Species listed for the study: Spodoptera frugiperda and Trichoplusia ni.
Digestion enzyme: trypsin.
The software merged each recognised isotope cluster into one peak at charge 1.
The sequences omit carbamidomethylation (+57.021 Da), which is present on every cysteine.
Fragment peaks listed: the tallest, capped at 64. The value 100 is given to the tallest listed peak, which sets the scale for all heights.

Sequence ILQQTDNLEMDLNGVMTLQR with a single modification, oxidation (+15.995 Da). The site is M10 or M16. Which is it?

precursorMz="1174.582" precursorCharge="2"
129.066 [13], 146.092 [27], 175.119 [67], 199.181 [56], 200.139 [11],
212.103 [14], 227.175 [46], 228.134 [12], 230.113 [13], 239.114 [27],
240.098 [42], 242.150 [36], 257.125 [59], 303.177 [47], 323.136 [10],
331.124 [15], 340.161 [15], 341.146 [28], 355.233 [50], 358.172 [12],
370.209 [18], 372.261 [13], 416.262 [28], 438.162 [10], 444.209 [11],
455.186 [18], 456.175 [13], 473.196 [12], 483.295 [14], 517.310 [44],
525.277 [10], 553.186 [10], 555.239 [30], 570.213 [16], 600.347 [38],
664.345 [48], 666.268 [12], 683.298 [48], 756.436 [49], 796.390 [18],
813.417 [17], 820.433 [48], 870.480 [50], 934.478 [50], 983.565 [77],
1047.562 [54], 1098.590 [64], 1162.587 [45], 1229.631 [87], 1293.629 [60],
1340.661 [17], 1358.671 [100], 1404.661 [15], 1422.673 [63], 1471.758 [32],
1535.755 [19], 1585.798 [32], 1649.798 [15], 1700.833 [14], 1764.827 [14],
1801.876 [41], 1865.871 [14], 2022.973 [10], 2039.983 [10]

The modification is placed on M16, which gives ILQQTDNLEMDLNGVM(ox)TLQR. With the modification on M16 there is a fit to y5 at 664.345, y8 at 934.478 and y9 at 1047.562; with it on M10 there is not.

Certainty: 0.99
Assignments:
175.12  y1
303.18  y2
416.26  y3
517.31  y4
664.35  y5
820.43  y7
934.48  y8
1047.56  y9
1162.59  y10
1293.63  y11
1422.67  y12
1535.76  y13
1649.80  y14
1764.83  y15
1865.87  y16
227.18  b2
355.23  b3
483.30  b4
813.42  b7
600.35  y5-CH4SO
756.44  y7-CH4SO
870.48  y8-CH4SO
983.57  y9-CH4SO
1098.59  y10-CH4SO
1229.63  y11-CH4SO
1358.67  y12-CH4SO
1404.66  y12-H2O
1471.76  y13-CH4SO
1585.80  y14-CH4SO
1700.83  y15-CH4SO
1801.88  y16-CH4SO
796.39  b7-NH3
199.18  a2
200.14  int. NL-CO
212.10  int. QT-H2O
228.13  int. NL
230.11  int. QT
242.15  int. LQ
257.13  int. QQ
331.12  int. TDN
340.16  int. QQT-H2O
358.17  int. QQT
370.21  int. LQQ
444.21  int. TDNL
473.20  int. QQTD